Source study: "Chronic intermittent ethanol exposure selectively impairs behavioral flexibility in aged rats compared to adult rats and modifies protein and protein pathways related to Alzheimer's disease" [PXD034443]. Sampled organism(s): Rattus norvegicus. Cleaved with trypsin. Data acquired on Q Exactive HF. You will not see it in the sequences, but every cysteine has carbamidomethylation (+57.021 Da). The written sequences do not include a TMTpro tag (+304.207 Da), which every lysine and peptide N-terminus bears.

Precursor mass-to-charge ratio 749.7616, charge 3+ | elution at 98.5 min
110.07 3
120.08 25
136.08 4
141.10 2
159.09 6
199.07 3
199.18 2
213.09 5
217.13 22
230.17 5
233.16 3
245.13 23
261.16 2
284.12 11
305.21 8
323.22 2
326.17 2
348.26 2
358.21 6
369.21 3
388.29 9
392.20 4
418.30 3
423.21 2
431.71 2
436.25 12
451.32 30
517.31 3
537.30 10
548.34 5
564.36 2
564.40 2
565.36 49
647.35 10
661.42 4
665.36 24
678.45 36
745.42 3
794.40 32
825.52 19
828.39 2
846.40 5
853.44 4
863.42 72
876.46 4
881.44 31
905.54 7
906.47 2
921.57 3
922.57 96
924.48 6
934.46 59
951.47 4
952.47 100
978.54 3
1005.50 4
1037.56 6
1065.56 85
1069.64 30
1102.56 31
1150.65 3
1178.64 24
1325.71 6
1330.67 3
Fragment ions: 120.08 is immonium F, 217.13 is int(FP-CO), 233.16 is int(IF-CO), 245.13 is int(FP), 261.16 is int(IF), 305.21 is cleaved tag, 358.21 is int(IFP), 392.20 is int(FPF), 436.25 is b1, 451.32 is y1, 537.30 is b2, 548.34 is y2-NH3, 565.36 is y2, 647.35 is b3-H2O, 661.42 is y3-NH3, 665.36 is b3, 678.45 is y3, 794.40 is b4, 825.52 is y4, 853.44 is a5, 863.42 is b5-H2O, 881.44 is b5, 905.54 is y5-NH3, 922.57 is y5, 924.48 is a6, 934.46 is b6-H2O, 952.47 is b6, 1037.56 is a7, 1065.56 is b7, 1069.64 is y6, 1150.65 is a8, 1178.64 is b8, 1325.71 is b9
Best match: MTQESALIFPFLNK
Estimated confidence: 0.99
Formula: C92[13C]14H169N19[15N]4O27S | Theoretical neutral mass: 2246.2630 Da | Explained intensity: 86% | From protein: Cell adhesion molecule 3 (Cadm3, Q1WIM3) | Precursor neutral mass: 2246.263 Da | Residues the ladder does not order: none